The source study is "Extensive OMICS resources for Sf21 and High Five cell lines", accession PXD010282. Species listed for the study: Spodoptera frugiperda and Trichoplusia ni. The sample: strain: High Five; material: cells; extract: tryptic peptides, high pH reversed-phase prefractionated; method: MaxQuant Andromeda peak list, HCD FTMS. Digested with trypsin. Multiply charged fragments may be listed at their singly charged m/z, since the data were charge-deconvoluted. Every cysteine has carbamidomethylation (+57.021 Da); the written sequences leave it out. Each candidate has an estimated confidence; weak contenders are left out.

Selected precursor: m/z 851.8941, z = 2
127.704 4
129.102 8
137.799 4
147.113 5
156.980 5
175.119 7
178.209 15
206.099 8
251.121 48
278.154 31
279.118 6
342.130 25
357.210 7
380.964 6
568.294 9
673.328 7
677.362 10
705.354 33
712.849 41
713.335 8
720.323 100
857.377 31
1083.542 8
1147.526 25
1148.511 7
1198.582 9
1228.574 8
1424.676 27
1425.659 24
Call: MFPEDLLHPTEDMK (prob. 99%)
Modified residues: none | Calculated mass: 1701.7742 Da | Residues the ladder does not order: M1-F2, P3-E4, P9-D12
Peak labels:
129.102  y1-H2O+
147.113  y1+
251.121  a2+
278.154  y2+
279.118  b2+
342.130  int(PED)
705.354  int(PEDLLH)
712.849  y12++
713.335  b12++
720.323  y6+
857.377  y7+
1083.542  y9+
1198.582  y10+
1424.676  y12+
1425.659  b12+